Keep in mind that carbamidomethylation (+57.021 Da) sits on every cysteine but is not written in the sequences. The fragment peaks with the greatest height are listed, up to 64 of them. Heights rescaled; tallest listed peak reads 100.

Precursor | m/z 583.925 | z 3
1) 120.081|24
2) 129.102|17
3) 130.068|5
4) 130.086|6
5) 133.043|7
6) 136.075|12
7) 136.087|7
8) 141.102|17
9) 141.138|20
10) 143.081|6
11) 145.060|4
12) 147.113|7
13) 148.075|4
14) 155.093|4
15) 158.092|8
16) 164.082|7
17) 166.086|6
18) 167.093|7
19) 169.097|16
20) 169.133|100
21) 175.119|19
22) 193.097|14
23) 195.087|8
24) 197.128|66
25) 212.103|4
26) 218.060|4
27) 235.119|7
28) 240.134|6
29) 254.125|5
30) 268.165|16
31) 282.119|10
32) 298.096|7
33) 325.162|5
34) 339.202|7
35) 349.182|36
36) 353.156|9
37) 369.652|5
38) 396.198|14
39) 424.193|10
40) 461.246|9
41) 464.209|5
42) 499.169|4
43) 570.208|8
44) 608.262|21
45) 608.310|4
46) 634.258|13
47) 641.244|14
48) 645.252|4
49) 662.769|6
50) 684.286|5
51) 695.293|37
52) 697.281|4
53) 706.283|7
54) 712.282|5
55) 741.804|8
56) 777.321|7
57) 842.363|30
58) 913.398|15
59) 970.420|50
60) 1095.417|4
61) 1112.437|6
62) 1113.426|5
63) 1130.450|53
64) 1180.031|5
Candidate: (+26)-VAAASGHCGAFSGSDSSR (high)
Explained intensity: 70%
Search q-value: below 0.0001
Residues whose order the peaks leave open: V1-A2, G13-S14
Annotated peaks: imm F = 120.081; imm C(cam) = 133.043; int. AA = 143.081; int. SG = 145.060; y1-NH3 = 158.092; int. GH-CO = 167.093; a2 = 169.133; y1 = 175.119; int. GH = 195.087; b2 = 197.128; int. CG = 218.060; b3 = 268.165; int. SGH = 282.119; int. HC = 298.096; b4 = 339.202; y3 = 349.182; int. ASGH = 353.156; y4 = 464.209; y6 = 608.262; y12²⁺ = 634.258; y13²⁺ = 662.769; y7 = 695.293; y14-H2O²⁺ = 697.281; y14²⁺ = 706.283; y15²⁺ = 741.804; y16²⁺ = 777.321; y8 = 842.363; y9 = 913.398; y10 = 970.420; y11-H2O = 1112.437; y11-NH3 = 1113.426; y11 = 1130.450

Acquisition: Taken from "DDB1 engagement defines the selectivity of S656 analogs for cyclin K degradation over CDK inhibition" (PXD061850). Origin (species): Homo sapiens. Sample conditions: strain: OCI-AML5; material: cells. Cleavage enzyme: trypsin. Setup: Q Exactive HF, HCD.